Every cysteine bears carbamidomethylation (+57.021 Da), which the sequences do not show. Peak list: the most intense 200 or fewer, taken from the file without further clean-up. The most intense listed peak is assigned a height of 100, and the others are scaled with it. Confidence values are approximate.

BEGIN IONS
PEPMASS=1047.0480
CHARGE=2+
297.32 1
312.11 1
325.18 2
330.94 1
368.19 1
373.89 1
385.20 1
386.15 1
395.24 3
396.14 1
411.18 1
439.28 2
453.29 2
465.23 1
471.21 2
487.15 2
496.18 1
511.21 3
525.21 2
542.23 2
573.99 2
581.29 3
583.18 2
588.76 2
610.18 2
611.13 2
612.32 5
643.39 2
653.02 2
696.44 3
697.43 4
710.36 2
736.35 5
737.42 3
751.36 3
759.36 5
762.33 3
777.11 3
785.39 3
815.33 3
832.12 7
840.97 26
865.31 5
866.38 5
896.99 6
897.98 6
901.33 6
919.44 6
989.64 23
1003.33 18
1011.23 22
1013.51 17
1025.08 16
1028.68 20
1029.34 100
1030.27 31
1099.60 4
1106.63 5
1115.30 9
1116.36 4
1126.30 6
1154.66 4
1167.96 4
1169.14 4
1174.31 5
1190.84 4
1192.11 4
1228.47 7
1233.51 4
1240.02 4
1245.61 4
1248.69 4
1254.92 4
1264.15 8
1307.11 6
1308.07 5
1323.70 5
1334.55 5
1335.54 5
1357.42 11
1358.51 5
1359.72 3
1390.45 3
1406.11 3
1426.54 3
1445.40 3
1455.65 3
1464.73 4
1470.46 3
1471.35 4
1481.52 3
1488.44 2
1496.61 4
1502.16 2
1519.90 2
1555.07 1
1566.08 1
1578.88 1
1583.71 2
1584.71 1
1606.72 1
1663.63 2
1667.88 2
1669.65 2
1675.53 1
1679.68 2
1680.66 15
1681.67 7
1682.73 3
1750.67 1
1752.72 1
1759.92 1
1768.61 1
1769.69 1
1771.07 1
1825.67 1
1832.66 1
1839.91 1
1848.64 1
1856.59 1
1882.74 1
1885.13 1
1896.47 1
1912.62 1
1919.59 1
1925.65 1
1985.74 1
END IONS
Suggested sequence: DPSLPLLELQDIM(ox)TSVSGR(+6) (0.99)
Chemical formula: C83[13C]6H151N23O32S
Calculated monoisotopic mass: 2092.0818 Da
Precursor error: -0.1 ppm
Share of listed intensity explained: 25%
Species: Homo sapiens
Measured neutral mass: 2092.081 Da
Residues whose order the peaks leave open: P2-L4, D11-I12, S15-R19
Labelled peaks:
511.21	y5+
612.32	y6+
736.35	b7+
737.42	b7+ isotope
759.36	y7+
840.97	y15++
865.31	b8+
989.64	y18++
1106.63	b10+
1115.30	y10+
1116.36	y10+ isotope
1228.47	y11+
1334.55	b12+
1335.54	b12+ isotope
1357.42	y12+
1358.51	y12+ isotope
1470.46	y13+
1481.52	b13+
1583.71	y14+
1584.71	y14+ isotope
1680.66	y15+
1681.67	y15+ isotope

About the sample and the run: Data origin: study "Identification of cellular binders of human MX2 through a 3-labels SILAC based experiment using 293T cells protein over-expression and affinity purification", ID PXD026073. Taxon: Homo sapiens. The sample: strain: 293T; material: cell lysate; extract: streptavidin affinity purification. Proteins were digested with trypsin. The peptides were measured on LTQ Orbitrap Velos. The fragment scans are low resolution (about ±0.5 m/z).